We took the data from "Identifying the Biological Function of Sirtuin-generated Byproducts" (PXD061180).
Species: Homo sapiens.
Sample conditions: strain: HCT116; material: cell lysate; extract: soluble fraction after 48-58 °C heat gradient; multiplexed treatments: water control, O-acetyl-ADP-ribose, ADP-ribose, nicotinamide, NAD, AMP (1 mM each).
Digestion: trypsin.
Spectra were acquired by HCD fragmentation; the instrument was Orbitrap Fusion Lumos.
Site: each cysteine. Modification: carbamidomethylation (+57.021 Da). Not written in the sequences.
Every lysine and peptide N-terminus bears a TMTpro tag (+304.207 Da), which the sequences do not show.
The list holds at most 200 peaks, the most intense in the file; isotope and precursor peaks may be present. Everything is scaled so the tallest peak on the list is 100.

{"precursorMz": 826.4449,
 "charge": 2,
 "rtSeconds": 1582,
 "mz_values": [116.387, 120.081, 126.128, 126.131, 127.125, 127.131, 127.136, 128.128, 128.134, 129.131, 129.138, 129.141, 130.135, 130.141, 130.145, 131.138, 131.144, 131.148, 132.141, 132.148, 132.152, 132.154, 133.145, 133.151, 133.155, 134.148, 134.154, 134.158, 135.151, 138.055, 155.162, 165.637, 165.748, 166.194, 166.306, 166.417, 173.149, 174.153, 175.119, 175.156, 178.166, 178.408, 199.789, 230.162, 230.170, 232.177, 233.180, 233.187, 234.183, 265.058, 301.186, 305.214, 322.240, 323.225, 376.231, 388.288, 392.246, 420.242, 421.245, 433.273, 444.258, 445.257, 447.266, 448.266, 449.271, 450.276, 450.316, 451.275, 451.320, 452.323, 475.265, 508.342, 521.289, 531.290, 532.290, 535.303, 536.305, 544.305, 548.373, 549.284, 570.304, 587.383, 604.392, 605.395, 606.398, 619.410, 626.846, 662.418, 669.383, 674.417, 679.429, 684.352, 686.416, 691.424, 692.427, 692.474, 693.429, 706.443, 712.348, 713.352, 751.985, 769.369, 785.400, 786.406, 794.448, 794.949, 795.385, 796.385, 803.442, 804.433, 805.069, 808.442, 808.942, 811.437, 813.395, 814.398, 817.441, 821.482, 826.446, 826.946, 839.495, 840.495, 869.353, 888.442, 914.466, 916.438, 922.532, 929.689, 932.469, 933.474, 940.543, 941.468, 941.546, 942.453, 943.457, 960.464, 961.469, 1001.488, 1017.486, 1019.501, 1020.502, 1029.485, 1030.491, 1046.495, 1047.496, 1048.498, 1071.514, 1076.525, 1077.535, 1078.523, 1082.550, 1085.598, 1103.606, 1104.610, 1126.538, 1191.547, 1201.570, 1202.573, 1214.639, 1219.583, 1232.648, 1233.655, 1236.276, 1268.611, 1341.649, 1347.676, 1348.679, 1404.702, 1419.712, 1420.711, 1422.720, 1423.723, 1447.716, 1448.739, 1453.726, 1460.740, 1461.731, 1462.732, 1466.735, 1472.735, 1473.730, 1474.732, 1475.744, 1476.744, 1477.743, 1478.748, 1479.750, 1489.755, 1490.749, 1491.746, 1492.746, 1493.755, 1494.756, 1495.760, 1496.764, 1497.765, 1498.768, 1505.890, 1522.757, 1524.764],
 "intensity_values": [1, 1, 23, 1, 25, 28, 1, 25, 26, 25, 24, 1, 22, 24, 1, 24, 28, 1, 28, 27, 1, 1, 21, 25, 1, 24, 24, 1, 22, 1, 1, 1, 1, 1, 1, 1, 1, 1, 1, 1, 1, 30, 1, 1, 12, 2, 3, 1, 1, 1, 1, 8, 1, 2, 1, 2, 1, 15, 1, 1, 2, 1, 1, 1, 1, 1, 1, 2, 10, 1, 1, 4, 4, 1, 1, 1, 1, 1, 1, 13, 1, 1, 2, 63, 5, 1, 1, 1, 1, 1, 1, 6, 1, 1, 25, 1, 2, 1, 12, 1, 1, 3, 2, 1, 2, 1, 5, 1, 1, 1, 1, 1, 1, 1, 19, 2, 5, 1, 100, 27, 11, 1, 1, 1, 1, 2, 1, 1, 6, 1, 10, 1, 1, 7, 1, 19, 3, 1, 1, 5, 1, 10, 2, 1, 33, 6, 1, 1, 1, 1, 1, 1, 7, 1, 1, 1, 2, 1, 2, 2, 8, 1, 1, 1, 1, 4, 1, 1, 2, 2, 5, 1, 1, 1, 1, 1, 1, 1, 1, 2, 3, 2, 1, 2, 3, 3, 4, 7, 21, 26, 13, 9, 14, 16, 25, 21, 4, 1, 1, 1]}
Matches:
- DEYTFSPGK (confidence 99%)
Modifications: only the fixed ones | Calculated monoisotopic mass: 1650.8750 Da | Error: +0.1 ppm | Intensity explained: 75% | Backbone bonds with an ion: 8 of 8 | Source protein: DNA topoisomerase 2-beta (TOP2B, Q02880) | Observed mass: 1650.875 Da | Residues the ladder does not order: none
Assignments:
120.081,imm(F)
126.128,reporter ion
126.131,reporter ion
127.125,reporter ion
127.131,reporter ion
127.136,reporter ion
128.128,reporter ion
128.134,reporter ion
129.131,reporter ion
129.138,reporter ion
129.141,reporter ion
130.135,reporter ion
130.141,reporter ion
130.145,reporter ion
131.138,reporter ion
131.144,reporter ion
131.148,reporter ion
132.141,reporter ion
132.148,reporter ion
132.152,reporter ion
132.154,reporter ion
133.145,reporter ion
133.151,reporter ion
133.155,reporter ion
134.148,reporter ion
134.154,reporter ion
134.158,reporter ion
135.151,reporter ion
305.214,tag ion
392.246,a1
420.242,b1
421.245,b1 isotope
451.320,y1
452.323,y1 isotope
508.342,y2
521.289,a2
549.284,b2
587.383,y3-H2O
605.395,y3
606.398,y3 isotope
674.417,y4-H2O
684.352,a3
692.427,y4
693.429,y4 isotope
712.348,b3
713.352,b3 isotope
785.400,a4
786.406,a4 isotope
795.385,b4-H2O
796.385,b4-H2O isotope
813.395,b4
814.398,b4 isotope
817.441,precursor-H2O(2+)
821.482,y5-H2O
826.446,precursor(2+)
826.946,precursor(2+) isotope
839.495,y5
840.495,y5 isotope
922.532,y6-H2O
932.469,a5
933.474,a5 isotope
940.543,y6
941.546,y6 isotope
942.453,b5-H2O
943.457,b5-H2O isotope
960.464,b5
961.469,b5 isotope
1019.501,a6
1020.502,a6 isotope
1029.485,b6-H2O
1030.491,b6-H2O isotope
1047.496,b6
1048.498,b6 isotope
1085.598,y7-H2O
1103.606,y7
1104.610,y7 isotope
1126.538,b7-H2O
1201.570,b8
1202.573,b8 isotope
1214.639,y8-H2O
1232.648,y8
1233.655,y8 isotope